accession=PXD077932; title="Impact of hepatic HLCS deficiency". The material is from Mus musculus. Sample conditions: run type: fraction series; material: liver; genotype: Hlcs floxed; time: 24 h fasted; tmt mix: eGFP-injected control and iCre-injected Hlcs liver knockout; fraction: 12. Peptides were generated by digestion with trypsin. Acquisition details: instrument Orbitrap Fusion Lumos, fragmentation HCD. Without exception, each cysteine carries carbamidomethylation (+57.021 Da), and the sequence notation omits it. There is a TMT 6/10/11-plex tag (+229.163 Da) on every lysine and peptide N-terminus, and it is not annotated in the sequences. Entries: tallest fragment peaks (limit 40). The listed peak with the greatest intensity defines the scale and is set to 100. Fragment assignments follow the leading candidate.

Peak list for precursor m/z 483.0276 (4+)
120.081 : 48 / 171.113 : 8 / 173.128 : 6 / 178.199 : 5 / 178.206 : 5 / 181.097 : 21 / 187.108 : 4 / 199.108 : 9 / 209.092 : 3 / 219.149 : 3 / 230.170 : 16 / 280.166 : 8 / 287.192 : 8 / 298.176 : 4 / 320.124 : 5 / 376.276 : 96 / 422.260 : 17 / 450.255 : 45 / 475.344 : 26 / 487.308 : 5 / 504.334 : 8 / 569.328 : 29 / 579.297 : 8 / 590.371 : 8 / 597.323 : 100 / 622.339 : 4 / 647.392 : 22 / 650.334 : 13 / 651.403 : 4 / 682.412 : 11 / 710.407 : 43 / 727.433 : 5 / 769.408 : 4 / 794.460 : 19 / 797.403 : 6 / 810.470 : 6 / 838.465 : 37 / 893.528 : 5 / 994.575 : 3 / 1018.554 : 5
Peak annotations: y1+ (376.276), y2+ (475.344), y3+ (590.371), y4+ (647.392), y5+ (794.460), y6+ (893.528), y7+ (994.575), b1+ (287.192), b2+ (450.255), b3+ (597.323), b4+ (710.407), b5+ (838.465), b7-H2O+ (1018.554), a2+ (422.260), a3+ (569.328), a4+ (682.412), a5+ (810.470), internal PT-CO (171.113), internal PT-H2O (181.097), internal PT (199.108), internal PTV-H2O (280.166), internal PTV (298.176), internal FGD (320.124), immonium F (120.081), whole tag (230.170)
Candidates:
1. GYFIQPTVFGDVK	99%
Chemical formula: C87[13C]8H143N17[15N]2O23
Precursor error: -0.0 ppm
Share of listed intensity explained: 88%
Taxon: Mus musculus